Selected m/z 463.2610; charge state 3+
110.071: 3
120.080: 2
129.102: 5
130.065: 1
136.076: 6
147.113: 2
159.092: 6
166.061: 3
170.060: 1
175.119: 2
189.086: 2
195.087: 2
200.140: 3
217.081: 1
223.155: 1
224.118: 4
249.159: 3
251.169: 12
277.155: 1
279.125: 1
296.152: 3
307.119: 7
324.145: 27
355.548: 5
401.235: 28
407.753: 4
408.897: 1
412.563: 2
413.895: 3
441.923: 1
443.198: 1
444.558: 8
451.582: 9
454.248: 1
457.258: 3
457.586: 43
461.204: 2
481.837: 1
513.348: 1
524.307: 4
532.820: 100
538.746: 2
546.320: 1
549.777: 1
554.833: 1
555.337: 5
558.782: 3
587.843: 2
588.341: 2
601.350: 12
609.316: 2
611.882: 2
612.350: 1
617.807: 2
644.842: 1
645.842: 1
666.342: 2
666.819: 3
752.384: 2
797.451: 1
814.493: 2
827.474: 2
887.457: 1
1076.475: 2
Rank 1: WHHLALELRGR
Match confidence: firm
Mods: none; Calculated mass: 1386.7633 Da; Mass error: -1.5 ppm; Matched intensity: 70%; Bonds covered: 6 of 10; Order not shown by the fragments: A5-E7, L8-G10
Fragment ions:
imm H: 110.071
imm W: 159.092
y1: 175.119
y4^2+: 251.169
a2: 296.152
b2: 324.145
y9^3+: 355.548
y10^3+: 401.235
y7^2+: 407.753
b3-H2O: 443.198
precursor-H2O^3+: 457.258
precursor-NH3^3+: 457.586
b3: 461.204
y9-NH3^2+: 524.307
y9^2+: 532.820
y10^2+: 601.350
y5-H2O: 612.350
y7-NH3: 797.451
y7: 814.493
b7: 887.457

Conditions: The sample: run type: standard. Fragmentation by HCD. Source: synthetic peptides.